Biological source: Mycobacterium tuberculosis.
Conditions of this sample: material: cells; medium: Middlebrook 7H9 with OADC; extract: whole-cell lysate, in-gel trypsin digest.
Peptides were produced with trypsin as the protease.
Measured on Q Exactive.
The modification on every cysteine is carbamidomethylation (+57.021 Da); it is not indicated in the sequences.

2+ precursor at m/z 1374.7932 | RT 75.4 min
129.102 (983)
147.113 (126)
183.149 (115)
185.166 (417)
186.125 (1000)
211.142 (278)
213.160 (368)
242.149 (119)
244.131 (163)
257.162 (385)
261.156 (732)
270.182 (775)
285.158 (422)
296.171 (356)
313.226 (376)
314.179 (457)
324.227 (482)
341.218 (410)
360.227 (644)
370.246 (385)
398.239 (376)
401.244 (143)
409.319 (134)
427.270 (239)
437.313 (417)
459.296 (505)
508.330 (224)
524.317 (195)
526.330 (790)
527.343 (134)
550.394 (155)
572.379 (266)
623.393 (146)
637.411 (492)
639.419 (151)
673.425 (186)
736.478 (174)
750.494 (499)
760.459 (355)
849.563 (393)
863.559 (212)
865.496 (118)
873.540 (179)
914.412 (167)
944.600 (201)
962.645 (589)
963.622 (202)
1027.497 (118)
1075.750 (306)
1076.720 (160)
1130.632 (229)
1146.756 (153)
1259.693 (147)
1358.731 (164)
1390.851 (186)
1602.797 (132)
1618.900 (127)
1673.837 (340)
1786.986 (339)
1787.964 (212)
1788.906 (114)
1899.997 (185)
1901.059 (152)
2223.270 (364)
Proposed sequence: VIGAGKPLLIIAEDVEGEALSTLVVNK, secure, 99%
PTMs: none | Monoisotopic mass: 2747.5684 Da | Precursor mass error: +1.2 ppm | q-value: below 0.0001 | Taxon: Mycobacterium tuberculosis | Measured neutral mass: 2747.572 Da
Peaks accounted for: 129.102 y1-H2O | 147.113 y1 | 183.149 internal PL-CO | 185.166 a2 | 186.125 internal GK | 211.142 internal PL | 213.160 b2 | 242.149 internal IGA | 244.131 y2-NH3 | 257.162 internal AGK | 261.156 y2 | 270.182 b3 | 313.226 a4 | 324.227 internal PLL | 341.218 b4 | 360.227 y3 | 370.246 a5 | 398.239 b5 | 401.244 internal STLV | 437.313 internal PLLI | 459.296 y4 | 508.330 b6-H2O | 526.330 b6 | 550.394 internal PLLII | 572.379 y5 | 623.393 b7 | 673.425 y6 | 736.478 b8 | 760.459 y7 | 849.563 b9 | 873.540 y8 | 962.645 b10 | 1130.632 y11 | 1146.756 b12 | 1259.693 y12 | 1358.731 y13 | 1390.851 b14 | 1602.797 y15 | 1673.837 y16 | 1786.986 b18-H2O | 1787.964 b18-NH3 | 1899.997 y18 | 2223.270 y21